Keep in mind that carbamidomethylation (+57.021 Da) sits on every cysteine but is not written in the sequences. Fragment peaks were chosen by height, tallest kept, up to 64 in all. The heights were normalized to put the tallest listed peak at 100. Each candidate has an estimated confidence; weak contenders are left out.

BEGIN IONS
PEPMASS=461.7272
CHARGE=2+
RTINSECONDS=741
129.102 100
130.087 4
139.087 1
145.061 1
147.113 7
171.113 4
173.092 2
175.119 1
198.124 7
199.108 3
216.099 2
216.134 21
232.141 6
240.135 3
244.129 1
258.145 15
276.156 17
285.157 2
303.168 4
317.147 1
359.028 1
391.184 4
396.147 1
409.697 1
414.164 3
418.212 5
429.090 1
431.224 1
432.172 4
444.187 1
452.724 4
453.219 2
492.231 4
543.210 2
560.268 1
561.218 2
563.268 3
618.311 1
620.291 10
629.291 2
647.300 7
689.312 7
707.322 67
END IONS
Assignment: SKSGATDEK
Posterior probability: 99%
Lower-ranked matches: none in contention
Modified residues: none
Elemental formula: C36H63N11O17
Theoretical neutral mass: 921.4403 Da
Precursor mass error: -0.5 ppm
Backbone bonds with an ion: 8 of 8
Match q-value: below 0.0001
Precursor neutral mass: 921.440 Da
Residues the ladder does not order: none
Fragment assignments:
- y1-H2O, 129.102
- y1-NH3, 130.087
- int. SG, 145.061
- y1, 147.113
- int. AT, 173.092
- b2-H2O, 198.124
- b2-NH3, 199.108
- int. SGA, 216.099
- b2, 216.134
- y2-H2O, 258.145
- y2, 276.156
- b3-H2O, 285.157
- b3, 303.168
- int. SGAT, 317.147
- y3, 391.184
- y8-NH3²⁺, 409.697
- y8²⁺, 418.212
- b5, 431.224
- p-H2O²⁺, 452.724
- p-NH3²⁺, 453.219
- y4, 492.231
- y5, 563.268
- y6, 620.291
- b7-H2O, 629.291
- b7, 647.300
- y7-H2O, 689.312
- y7, 707.322

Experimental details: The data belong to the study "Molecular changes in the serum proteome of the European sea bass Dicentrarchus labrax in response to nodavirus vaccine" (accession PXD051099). Source organism: Dicentrarchus labrax. Sample conditions: material: blood serum. Protease: trypsin. Instrument of acquisition: Orbitrap Exploris 480.